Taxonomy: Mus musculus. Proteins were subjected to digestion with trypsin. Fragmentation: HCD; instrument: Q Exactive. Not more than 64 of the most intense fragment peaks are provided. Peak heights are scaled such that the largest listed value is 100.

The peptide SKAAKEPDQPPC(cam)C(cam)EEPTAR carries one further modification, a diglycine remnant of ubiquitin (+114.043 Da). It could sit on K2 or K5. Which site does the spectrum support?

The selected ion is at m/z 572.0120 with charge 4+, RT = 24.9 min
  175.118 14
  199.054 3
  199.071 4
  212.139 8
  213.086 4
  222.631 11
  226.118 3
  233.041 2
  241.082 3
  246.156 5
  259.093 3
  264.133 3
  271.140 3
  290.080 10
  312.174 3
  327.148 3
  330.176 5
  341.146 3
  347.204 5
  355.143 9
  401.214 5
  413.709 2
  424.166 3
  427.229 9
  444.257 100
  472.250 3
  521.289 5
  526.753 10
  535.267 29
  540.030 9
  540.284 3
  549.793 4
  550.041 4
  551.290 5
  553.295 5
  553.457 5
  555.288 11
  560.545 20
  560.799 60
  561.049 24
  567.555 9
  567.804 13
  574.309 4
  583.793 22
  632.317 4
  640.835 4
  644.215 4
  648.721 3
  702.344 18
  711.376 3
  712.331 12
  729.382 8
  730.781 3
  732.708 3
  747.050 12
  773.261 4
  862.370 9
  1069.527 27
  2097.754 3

The evidence from b3 at 401.214 and b4 at 472.250 fits K2 and not K5. K2 bears the modification, and the peptide is SK(gg)AAKEPDQPPC(cam)C(cam)EEPTAR.

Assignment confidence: confident, 99%
Identified fragments: y1 (175.118) | internal-PD (213.086) | y4++ (222.631) | internal-QP (226.118) | internal-EE-H2O (241.082) | y2 (246.156) | internal-EE (259.093) | internal-C(cam)E (290.080) | b2 (330.176) | internal-PDQ (341.146) | y3 (347.204) | internal-PPC(cam) (355.143) | b3 (401.214) | y4-NH3 (427.229) | y4 (444.257) | b4 (472.250) | b9-NH3++ (526.753) | b9++ (535.267) | y5-H2O (555.288) | b10++ (583.793) | b11++ (632.317) | internal-PPC(cam)C(cam)E (644.215) | y6 (702.344) | b6-H2O (711.376) | b12++ (712.331) | b6 (729.382) | internal-PPC(cam)C(cam)EE (773.261) | y7 (862.370) | b9 (1069.527)